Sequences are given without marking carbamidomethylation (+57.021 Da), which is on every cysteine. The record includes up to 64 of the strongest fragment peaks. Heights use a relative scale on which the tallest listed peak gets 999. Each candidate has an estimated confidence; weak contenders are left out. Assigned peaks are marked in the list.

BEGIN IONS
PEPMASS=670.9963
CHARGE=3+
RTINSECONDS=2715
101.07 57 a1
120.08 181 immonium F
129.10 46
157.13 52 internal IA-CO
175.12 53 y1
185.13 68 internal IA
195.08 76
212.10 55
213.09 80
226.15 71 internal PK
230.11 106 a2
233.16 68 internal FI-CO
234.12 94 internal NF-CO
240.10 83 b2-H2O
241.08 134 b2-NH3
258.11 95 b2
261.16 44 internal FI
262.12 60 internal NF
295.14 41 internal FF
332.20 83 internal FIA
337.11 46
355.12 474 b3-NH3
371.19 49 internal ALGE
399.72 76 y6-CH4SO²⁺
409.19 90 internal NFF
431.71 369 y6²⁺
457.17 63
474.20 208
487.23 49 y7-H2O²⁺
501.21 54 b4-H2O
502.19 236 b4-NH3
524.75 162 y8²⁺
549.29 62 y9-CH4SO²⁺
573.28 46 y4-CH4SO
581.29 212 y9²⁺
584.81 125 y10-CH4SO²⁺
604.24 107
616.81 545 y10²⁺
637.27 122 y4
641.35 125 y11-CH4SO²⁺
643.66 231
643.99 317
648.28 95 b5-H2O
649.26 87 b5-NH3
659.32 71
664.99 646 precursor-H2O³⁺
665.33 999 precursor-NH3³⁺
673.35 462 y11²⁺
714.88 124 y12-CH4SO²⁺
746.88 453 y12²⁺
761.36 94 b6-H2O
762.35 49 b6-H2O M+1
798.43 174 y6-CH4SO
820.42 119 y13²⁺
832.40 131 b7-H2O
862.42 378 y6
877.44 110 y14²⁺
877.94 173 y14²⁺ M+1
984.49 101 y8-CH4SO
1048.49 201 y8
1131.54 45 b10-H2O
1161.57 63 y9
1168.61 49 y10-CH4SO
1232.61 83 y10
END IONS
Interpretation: QENFFIALGEPKWM(ox)ER
Estimated probability: 99%
Molecular formula: C92H135N23O26S
Theoretical neutral mass: 2009.9669 Da
Error: +0.1 ppm
Bond coverage: 10 of 15
Observed mass: 2009.967 Da
Order not shown by the fragments: Q1-E2, G9-E10, P11-K12, W13-E15

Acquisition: Sample conditions: run type: standard; material: synthetic tryptic peptide pool. Acquired on Orbitrap Fusion ETD with HCD. The peptides are synthetic standards.